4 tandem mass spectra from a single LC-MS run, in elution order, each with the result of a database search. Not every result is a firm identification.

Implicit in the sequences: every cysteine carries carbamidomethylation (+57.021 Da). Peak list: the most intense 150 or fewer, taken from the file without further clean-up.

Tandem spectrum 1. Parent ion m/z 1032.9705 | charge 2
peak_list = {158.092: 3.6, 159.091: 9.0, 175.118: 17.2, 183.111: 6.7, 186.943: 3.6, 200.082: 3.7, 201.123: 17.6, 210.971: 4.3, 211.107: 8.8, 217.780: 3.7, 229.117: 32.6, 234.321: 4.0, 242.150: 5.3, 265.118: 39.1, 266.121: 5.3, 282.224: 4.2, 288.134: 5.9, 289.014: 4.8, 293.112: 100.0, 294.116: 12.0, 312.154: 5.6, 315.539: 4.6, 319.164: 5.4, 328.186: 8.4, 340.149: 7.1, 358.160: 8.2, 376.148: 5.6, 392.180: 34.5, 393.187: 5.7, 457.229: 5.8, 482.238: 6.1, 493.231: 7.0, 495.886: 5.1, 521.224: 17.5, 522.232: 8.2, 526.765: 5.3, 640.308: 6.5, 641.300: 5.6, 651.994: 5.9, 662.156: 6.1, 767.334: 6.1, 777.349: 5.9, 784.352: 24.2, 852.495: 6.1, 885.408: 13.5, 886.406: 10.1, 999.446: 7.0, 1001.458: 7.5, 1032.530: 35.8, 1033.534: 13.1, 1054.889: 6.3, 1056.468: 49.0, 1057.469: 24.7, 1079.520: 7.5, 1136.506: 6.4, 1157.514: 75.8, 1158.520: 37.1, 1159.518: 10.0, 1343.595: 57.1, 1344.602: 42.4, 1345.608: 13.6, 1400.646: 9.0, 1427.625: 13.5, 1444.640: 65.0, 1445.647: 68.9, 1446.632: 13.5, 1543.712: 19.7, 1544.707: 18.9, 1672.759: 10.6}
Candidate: YEVEVTWTGNTGSGTSGYR as its M+1 isotope
Probability correct: 0.99
Taxon: Mycolicibacterium smegmatis
Peak annotations:
m/z 175.12: y1
m/z 482.24: y4
m/z 640.31: y6
m/z 784.35: y8
m/z 885.41: y9
m/z 999.45: y10
m/z 1056.47: y11
m/z 1157.51: y12
m/z 1343.60: y13
m/z 1444.64: y14
m/z 1543.71: y15
m/z 1672.76: y16
m/z 293.11: b2
m/z 392.18: b3
m/z 521.22: b4
m/z 158.09: y1-NH3
m/z 767.33: y8-NH3
m/z 1427.63: y14-NH3
m/z 265.12: a2
m/z 493.23: a4
m/z 183.11: int VT-H2O
m/z 201.12: int VT
m/z 211.11: int EV-H2O
m/z 229.12: int EV
m/z 288.13: int TW
m/z 328.19: int VEV
m/z 340.15: int EVE-H2O
m/z 358.16: int EVE
m/z 457.23: int EVEV
m/z 159.09: immonium W
m/z 266.12: a2 isotope
m/z 294.12: b2 isotope
m/z 393.19: b3 isotope
m/z 522.23: b4 isotope
m/z 886.41: y9 isotope
m/z 1057.47: y11 isotope
m/z 1158.52: y12 isotope
m/z 1159.52: y12 2nd isotope
m/z 1344.60: y13 isotope
m/z 1345.61: y13 2nd isotope
m/z 1445.65: y14 isotope
m/z 1544.71: y15 isotope

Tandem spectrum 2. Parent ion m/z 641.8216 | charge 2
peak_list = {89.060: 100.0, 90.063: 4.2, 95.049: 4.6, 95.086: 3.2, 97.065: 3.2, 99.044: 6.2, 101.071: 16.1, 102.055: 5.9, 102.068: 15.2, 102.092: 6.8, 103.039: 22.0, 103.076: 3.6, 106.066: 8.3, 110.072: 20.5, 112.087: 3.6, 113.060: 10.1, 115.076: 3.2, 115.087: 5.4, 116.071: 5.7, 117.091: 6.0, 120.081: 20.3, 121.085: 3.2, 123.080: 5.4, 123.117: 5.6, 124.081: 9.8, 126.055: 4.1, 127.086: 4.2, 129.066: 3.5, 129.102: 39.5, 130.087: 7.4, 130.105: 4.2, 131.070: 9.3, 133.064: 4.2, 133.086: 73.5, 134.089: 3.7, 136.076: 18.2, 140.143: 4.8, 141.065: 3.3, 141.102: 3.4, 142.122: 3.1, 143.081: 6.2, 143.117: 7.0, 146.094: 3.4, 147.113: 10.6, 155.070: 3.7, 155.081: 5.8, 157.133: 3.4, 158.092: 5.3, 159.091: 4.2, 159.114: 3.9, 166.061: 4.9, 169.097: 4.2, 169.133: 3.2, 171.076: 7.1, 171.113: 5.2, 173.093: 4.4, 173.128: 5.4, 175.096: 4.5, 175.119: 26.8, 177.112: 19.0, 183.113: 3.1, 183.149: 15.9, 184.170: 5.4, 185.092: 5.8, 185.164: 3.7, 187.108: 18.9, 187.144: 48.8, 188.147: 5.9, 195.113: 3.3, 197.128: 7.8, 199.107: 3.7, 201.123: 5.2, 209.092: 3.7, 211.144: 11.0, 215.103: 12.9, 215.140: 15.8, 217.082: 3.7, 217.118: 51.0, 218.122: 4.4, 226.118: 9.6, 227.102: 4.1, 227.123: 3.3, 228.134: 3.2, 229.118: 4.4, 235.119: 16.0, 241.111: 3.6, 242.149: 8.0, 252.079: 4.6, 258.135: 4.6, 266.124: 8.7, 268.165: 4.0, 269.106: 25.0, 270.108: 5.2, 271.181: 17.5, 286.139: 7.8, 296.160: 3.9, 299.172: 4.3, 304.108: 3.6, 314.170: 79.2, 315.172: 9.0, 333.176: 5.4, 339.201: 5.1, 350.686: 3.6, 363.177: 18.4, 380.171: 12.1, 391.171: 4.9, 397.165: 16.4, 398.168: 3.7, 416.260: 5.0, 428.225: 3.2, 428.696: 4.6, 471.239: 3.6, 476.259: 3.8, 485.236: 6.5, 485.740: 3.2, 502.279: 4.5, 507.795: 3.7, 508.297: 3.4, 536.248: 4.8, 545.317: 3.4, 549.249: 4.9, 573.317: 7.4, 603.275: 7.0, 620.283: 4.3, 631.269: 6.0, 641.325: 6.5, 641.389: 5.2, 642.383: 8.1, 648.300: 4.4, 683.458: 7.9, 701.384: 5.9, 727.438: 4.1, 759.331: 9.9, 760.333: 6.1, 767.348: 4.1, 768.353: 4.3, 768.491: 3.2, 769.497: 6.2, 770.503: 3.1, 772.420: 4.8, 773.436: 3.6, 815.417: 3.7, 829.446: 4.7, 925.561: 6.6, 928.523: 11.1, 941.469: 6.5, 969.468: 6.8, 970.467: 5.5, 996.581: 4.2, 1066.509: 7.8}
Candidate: TIADIFATDGEK as its M+2 isotope
Probability correct: 0.70
Not ruled out: something else, probability 0.30
Peak annotations:
m/z 147.11: y1
m/z 333.18: y3
m/z 549.25: y5
m/z 620.28: y6
m/z 767.35: y7
m/z 1066.51: y10
m/z 215.14: b2
m/z 129.10: y1-H2O
m/z 130.09: y1-NH3
m/z 197.13: b2-H2O
m/z 268.17: b3-H2O
m/z 815.42: b8-H2O
m/z 187.14: a2
m/z 102.06: immonium E
m/z 120.08: immonium F
m/z 121.09: immonium F isotope
m/z 130.11: y1-H2O isotope
m/z 188.15: a2 isotope
m/z 768.35: y7 isotope

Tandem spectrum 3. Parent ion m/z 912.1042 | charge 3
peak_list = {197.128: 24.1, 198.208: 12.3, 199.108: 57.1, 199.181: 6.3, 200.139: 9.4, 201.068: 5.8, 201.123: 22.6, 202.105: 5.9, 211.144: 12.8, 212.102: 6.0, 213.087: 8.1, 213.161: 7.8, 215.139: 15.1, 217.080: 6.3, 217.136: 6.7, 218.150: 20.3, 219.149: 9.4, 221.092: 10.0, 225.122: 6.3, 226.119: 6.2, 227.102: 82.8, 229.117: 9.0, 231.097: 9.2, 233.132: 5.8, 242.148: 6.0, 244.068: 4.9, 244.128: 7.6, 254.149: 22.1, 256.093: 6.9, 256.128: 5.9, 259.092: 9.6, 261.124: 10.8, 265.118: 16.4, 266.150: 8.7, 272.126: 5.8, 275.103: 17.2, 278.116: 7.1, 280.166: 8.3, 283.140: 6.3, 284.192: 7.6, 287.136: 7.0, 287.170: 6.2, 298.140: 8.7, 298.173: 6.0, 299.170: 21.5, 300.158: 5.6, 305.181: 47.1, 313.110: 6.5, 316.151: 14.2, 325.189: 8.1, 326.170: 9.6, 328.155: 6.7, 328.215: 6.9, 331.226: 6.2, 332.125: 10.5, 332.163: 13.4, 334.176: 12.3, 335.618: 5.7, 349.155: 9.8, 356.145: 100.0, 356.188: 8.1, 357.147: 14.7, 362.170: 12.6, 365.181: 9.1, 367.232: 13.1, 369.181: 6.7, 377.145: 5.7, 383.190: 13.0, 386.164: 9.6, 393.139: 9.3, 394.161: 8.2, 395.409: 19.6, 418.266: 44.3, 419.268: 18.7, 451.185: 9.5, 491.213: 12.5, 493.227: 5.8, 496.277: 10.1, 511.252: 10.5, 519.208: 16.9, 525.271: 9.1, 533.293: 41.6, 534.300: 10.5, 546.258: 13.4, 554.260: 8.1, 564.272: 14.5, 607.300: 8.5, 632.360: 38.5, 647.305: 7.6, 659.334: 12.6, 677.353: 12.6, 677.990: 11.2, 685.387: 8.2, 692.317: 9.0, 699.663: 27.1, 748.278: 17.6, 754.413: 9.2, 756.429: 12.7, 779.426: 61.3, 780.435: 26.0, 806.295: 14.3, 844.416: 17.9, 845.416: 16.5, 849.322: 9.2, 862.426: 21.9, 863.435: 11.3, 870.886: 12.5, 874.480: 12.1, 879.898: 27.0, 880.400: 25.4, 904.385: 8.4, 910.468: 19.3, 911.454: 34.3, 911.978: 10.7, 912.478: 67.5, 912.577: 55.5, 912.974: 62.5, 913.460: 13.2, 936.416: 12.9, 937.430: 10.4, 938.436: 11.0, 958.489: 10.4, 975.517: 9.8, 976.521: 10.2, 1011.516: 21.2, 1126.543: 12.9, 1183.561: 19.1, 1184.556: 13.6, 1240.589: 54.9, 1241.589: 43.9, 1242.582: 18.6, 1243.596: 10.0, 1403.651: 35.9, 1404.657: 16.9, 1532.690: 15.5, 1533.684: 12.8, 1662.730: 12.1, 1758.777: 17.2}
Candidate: GQLTEYGLIPEEYGGDTMFVDISAK as its M+1 isotope
Probability correct: 0.99
Taxon: Mycolicibacterium smegmatis
Peak annotations:
m/z 218.15: y2
m/z 305.18: y3
m/z 418.27: y4
m/z 533.29: y5
m/z 632.36: y6
m/z 779.43: y7
m/z 910.47: y8
m/z 1011.52: y9
m/z 1126.54: y10
m/z 1183.56: y11
m/z 1240.59: y12
m/z 1403.65: y13
m/z 1532.69: y14
m/z 1758.78: y16
m/z 879.90: y16++
m/z 299.17: b3
m/z 692.32: b6
m/z 862.43: b8
m/z 975.52: b9
m/z 200.14: y2-H2O
m/z 201.12: y2-NH3
m/z 287.17: y3-H2O
m/z 870.89: y16-H2O++
m/z 383.19: b4-NH3
m/z 511.25: b5-H2O
m/z 844.42: b8-H2O
m/z 958.49: b9-NH3
m/z 278.12: int YGG
m/z 298.14: int DIS-H2O
m/z 316.15: int DIS
m/z 334.18: int YGL
m/z 356.15: int PEE
m/z 362.17: int FVD
m/z 393.14: int YGGD
m/z 394.16: int TEY
m/z 451.19: int TEYG
m/z 519.21: int PEEY
m/z 357.15: int PEE isotope
m/z 419.27: y4 isotope
m/z 534.30: y5 isotope
m/z 780.44: y7 isotope
m/z 845.42: b8-H2O isotope
m/z 863.44: b8 isotope
m/z 880.40: y16++ isotope
m/z 976.52: b9 isotope
m/z 1184.56: y11 isotope
m/z 1241.59: y12 isotope
m/z 1242.58: y12 2nd isotope
m/z 1243.60: y12 3rd isotope
m/z 1404.66: y13 isotope
m/z 1533.68: y14 isotope

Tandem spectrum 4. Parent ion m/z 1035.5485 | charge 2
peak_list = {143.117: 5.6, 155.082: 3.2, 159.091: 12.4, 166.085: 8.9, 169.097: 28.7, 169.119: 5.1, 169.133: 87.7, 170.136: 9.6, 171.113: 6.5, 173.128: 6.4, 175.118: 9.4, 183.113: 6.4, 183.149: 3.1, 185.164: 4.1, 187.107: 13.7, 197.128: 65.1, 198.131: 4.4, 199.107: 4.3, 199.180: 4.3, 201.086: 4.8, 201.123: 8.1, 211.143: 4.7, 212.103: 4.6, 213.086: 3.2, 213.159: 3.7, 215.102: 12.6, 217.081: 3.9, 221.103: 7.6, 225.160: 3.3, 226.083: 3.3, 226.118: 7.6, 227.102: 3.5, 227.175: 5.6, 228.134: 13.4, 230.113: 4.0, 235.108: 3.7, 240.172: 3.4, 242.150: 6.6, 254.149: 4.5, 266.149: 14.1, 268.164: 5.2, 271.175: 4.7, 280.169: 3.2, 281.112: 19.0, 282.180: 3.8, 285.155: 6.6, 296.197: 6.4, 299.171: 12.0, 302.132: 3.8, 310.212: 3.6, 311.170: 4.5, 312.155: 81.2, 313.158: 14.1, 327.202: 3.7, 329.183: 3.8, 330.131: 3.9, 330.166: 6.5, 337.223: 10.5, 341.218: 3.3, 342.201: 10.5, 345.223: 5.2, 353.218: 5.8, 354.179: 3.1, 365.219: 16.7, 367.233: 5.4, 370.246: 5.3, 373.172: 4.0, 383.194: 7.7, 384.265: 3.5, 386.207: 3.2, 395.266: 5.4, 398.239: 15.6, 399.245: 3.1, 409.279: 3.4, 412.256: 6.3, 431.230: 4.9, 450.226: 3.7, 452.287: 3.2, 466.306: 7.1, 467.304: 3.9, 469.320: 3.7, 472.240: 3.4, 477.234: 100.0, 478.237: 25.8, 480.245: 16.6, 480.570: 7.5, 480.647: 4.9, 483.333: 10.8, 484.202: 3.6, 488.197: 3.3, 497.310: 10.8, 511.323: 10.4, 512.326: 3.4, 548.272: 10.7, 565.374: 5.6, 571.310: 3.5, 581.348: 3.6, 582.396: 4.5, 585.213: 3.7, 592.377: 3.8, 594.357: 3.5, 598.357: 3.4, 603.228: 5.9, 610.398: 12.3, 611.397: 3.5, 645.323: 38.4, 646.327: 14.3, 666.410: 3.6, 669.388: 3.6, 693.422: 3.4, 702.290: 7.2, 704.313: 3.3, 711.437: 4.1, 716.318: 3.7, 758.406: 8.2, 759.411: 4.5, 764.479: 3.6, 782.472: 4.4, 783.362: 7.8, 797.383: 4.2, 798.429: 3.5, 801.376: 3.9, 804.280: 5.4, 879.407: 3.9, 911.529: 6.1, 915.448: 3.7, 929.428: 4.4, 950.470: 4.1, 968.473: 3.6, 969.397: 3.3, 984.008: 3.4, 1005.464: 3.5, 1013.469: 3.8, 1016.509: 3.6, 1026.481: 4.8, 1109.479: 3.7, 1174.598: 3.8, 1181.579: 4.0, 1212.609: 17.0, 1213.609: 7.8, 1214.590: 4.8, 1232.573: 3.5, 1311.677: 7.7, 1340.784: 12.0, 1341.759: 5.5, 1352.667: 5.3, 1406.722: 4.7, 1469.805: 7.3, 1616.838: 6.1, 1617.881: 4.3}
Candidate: LGIGAVVTAEADDVLPAPVDF as its M+1 isotope
Probability correct: 0.99
Taxon: Mycolicibacterium smegmatis
Peak annotations:
m/z 166.09: y1
m/z 281.11: y2
m/z 477.23: y4
m/z 548.27: y5
m/z 645.32: y6
m/z 758.41: y7
m/z 171.11: b2
m/z 341.22: b4
m/z 412.26: b5
m/z 511.32: b6
m/z 610.40: b7
m/z 711.44: b8
m/z 782.47: b9
m/z 1212.61: b13
m/z 1311.68: b14
m/z 592.38: b7-H2O
m/z 693.42: b8-H2O
m/z 143.12: a2
m/z 582.40: a7
m/z 228.13: int GIG
m/z 242.15: int IGA
m/z 266.15: int PAP
m/z 268.16: int APV
m/z 282.18: int LPA
m/z 299.17: int GIGA
m/z 302.13: int TAE
m/z 310.21: int VLP
m/z 312.16: int PVD
m/z 327.20: int GAVV
m/z 330.13: int DDV
m/z 365.22: int PAPV
m/z 373.17: int TAEA
m/z 383.19: int APVD
m/z 480.25: int PAPVD
m/z 313.16: int PVD isotope
m/z 478.24: y4 isotope
m/z 512.33: b6 isotope
m/z 611.40: b7 isotope
m/z 646.33: y6 isotope
m/z 759.41: y7 isotope
m/z 1213.61: b13 isotope

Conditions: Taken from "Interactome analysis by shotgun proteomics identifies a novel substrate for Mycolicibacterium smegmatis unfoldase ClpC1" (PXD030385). The sample comes from Mycolicibacterium smegmatis MC2 155. Anti-FLAG co-IP, SDS-PAGE, in-gel DTT/iodoacetamide and trypsin digestion, C18 desalting; Ultimate 3000 nano-LC, 150-min gradient, Q Exactive Orbitrap, data-dependent top10 HCD. Sample conditions: strain: MC2155; treatment: anti-FLAG co-immunoprecipitation. The peptides come from proteins digested with trypsin. Source instrument: Q Exactive.